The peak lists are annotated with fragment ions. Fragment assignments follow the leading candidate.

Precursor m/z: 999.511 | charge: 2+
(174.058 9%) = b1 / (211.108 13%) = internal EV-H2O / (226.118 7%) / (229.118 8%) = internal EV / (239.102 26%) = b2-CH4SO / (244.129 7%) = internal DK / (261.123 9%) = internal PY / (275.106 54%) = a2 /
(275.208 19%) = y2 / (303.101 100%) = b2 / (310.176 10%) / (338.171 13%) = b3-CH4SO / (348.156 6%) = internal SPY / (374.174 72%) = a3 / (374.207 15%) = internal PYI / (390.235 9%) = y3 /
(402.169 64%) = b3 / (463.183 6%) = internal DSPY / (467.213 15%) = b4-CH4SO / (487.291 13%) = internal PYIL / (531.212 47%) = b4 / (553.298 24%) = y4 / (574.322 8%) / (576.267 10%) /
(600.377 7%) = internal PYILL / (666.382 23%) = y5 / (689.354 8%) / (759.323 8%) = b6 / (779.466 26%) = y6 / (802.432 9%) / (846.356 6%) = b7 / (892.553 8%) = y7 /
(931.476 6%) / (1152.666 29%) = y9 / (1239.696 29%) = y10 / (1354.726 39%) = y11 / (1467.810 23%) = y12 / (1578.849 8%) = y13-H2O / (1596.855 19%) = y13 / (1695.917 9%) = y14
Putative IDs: {"[+26.0157]-M[+15.9949]EVELDSPYILLYDKK": "very likely, 90%"}
Monoisotopic mass: 1997.0067 Da
Explained intensity: 93%
Bonds covered: 13 of 15
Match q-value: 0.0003
Protein match: Chaperonin GroEL (groEL, A5FIV1)
Taxon: Flavobacterium johnsoniae
Observed mass: 1997.007 Da

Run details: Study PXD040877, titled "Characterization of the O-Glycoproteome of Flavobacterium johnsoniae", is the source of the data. The sample was prepared from Flavobacterium johnsoniae UW101. Experimental condition: strain: UW101; extract: SDS-PAGE gel bands, trypsin digest. The protease here was trypsin. The instrument used was Orbitrap Fusion Lumos.